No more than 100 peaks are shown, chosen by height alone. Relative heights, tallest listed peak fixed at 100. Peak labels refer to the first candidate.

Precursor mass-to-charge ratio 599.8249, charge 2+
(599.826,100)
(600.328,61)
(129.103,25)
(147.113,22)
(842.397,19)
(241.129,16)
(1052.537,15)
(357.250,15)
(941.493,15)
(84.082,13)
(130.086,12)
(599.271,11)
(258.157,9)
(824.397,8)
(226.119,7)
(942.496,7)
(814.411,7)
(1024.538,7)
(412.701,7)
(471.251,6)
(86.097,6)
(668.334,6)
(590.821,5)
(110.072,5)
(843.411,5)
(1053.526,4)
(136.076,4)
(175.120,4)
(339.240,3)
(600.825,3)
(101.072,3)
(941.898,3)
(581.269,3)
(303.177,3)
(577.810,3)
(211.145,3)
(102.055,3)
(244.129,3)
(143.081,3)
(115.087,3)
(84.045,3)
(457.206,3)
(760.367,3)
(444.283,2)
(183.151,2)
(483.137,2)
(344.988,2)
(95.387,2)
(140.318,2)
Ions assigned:
84.045  imm(E-H2O)
84.082  imm(K-NH3)
86.097  imm(L/I)
102.055  imm(E)
129.103  y1-H2O
130.086  y1-NH3
147.113  y1
183.151  int(PL-CO)
211.145  int(PL)
241.129  b2-NH3
258.157  b2
339.240  y3-H2O
357.250  y3
412.701  b8-H2O++
444.283  y4
471.251  y9++
590.821  p-H2O++
599.826  p++
600.328  p++ iso1
600.825  p++ iso2
668.334  b6
814.411  a8
824.397  b8-H2O
842.397  b8
941.493  y9
942.496  y9 iso1
1024.538  a10
1052.537  b10
Best hit: TRPPSESSPLK
ID confidence: firm, 99%
Alternative assignments: none
Chemical formula: C51H87N15O18
Monoisotopic mass: 1197.6354 Da
Precursor error: -0.1 ppm
Matched intensity: 84%
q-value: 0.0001
Precursor neutral mass: 1197.635 Da
Stretches of unproven order: T1-R2, P3-E6, P9-L10

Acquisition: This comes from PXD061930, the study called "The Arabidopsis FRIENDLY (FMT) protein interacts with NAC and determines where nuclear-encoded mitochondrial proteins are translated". The biological material was derived from Arabidopsis thaliana. Sample conditions: material: seedlings; time: 8 days growth, 6 h biotin labelling; medium: liquid medium; extract: streptavidin-purified biotinylated proteins, on-bead trypsin digest. enzyme=trypsin. Run on Q Exactive Plus.